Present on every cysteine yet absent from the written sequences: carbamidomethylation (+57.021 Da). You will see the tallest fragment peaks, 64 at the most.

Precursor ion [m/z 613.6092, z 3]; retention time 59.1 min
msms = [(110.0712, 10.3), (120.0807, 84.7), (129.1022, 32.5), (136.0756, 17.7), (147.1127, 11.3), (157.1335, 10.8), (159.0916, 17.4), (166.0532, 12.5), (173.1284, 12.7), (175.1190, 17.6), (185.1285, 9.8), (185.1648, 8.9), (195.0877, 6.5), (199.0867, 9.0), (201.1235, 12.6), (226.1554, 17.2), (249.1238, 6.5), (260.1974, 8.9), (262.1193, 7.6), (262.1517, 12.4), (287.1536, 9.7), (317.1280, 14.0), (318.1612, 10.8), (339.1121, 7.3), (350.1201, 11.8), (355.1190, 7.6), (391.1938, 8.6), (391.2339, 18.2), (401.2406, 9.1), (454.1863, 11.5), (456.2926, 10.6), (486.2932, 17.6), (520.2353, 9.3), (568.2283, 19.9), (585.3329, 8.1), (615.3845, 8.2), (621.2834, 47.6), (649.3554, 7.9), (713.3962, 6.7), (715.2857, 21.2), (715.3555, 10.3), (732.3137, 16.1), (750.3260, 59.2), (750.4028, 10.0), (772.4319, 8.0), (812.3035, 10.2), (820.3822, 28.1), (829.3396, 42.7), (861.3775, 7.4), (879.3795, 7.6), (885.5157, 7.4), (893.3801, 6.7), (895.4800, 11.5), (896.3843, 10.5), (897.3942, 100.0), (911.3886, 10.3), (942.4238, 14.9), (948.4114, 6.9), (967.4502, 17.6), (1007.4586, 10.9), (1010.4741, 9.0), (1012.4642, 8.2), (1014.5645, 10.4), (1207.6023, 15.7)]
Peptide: GHCVNFNIFETEESR [0.99]
Molecular formula: C78H115N23O27S
Theoretical neutral mass: 1837.8053 Da
Precursor mass error: +0.2 ppm
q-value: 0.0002
Cleavage: one end was not made by the enzyme
Order not shown by the fragments: G1-H2, F6-N7
Annotation: y7 = 897.3942, imm F = 120.0807, y6 = 750.3260, y5 = 621.2834, b7 = 829.3396, b5 = 568.2283, y1 = 175.1190, y6-H2O = 732.3137, b8 = 942.4238, y2 = 262.1517, b4 = 454.1863, imm H = 110.0712, y4 = 520.2353, y8 = 1010.4741, y3 = 391.1938, y7-H2O = 879.3795, b3 = 355.1190, internal-NF = 262.1193, b2 = 195.0877

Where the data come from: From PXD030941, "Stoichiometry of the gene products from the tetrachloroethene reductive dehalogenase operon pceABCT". The protein sample was treated with trypsin for digestion. The instrument was Orbitrap Exploris 480.